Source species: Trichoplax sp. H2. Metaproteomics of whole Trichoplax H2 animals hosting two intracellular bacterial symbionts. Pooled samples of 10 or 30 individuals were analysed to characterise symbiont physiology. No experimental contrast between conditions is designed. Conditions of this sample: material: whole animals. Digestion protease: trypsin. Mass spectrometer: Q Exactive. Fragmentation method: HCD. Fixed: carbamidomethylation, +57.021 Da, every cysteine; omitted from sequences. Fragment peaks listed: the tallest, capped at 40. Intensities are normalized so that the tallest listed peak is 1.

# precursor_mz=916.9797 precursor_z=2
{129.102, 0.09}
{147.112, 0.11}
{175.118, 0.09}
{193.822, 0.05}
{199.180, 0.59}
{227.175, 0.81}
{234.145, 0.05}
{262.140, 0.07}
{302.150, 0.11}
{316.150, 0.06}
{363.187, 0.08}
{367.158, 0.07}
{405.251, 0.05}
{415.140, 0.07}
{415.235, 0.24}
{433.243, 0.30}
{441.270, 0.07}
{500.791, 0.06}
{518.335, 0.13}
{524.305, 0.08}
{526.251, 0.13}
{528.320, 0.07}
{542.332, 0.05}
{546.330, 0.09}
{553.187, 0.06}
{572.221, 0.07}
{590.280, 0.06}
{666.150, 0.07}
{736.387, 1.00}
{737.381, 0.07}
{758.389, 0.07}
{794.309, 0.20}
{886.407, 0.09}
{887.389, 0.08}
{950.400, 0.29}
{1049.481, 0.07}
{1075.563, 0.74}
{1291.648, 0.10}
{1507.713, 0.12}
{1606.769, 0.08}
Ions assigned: y1 = 147.112, y2 = 262.140, y3 = 363.187, y4 = 526.251, y6 = 736.387, y9 = 1075.563, y11 = 1291.648, y13 = 1507.713, y14 = 1606.769, b2 = 227.175, b4 = 441.270, b7 = 758.389, y1-H2O = 129.102, b5-H2O = 524.305, a2 = 199.180, internal VDT = 316.150, internal PLYTD = 590.280
Peptide call: ILVDTSEPEIPLYTDK
ID confidence: 99%
PTMs: none
Molecular formula: C83H133N17O29
Monoisotopic mass: 1831.9455 Da
Intensity explained: 64%
Bonds covered: 10 of 15
Order not fixed by the main ion series: S6-E7, P8-I10, P11-L12